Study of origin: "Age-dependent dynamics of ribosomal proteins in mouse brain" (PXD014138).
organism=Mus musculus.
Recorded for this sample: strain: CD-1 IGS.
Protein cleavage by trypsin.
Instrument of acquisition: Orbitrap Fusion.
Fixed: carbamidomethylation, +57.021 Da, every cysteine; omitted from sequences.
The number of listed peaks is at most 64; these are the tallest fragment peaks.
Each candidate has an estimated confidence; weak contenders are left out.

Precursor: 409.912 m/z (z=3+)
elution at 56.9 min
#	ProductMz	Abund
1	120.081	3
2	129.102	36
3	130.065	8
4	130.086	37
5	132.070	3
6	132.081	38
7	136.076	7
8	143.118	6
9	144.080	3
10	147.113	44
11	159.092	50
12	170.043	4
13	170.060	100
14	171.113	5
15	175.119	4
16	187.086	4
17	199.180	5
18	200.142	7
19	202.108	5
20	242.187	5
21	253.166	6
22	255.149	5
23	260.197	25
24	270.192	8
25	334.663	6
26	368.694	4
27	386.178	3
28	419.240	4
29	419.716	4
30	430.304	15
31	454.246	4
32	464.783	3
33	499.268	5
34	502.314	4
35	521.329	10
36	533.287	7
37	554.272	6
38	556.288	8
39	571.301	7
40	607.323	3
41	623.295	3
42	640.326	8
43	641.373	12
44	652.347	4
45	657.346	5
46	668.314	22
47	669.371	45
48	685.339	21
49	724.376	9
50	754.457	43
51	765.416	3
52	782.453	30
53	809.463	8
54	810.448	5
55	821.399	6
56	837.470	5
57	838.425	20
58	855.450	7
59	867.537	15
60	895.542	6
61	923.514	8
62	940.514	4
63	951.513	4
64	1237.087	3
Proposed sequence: WLRDNLGIIK [0.99]
Modified residues: none; Theoretical neutral mass: 1226.7135 Da; Bonds covered: 8 of 9; Protein match: Glycerol kinase (Gk, Q64516); Protein positions: 337-346; Neutral mass: 1226.714 Da
Peak assignments:
mz,ion
159.092,imm. W
147.113,y1
754.457,y7-18
130.086,y1-17
129.102,y1-18
260.197,y2
668.314,b5-17
685.339,b5
838.425,b7-17
430.304,y4
521.329,y9(2+)
270.192,internal LR
855.450,b7
571.301,b4
143.118,internal LG-28
334.663,b5-17(2+)
554.272,b4-17
499.268,internal LRDN
171.113,internal LG
242.187,y2-18
657.346,a5
951.513,b8-17
419.716,b7-17(2+)
464.783,y8(2+)
386.178,internal RDN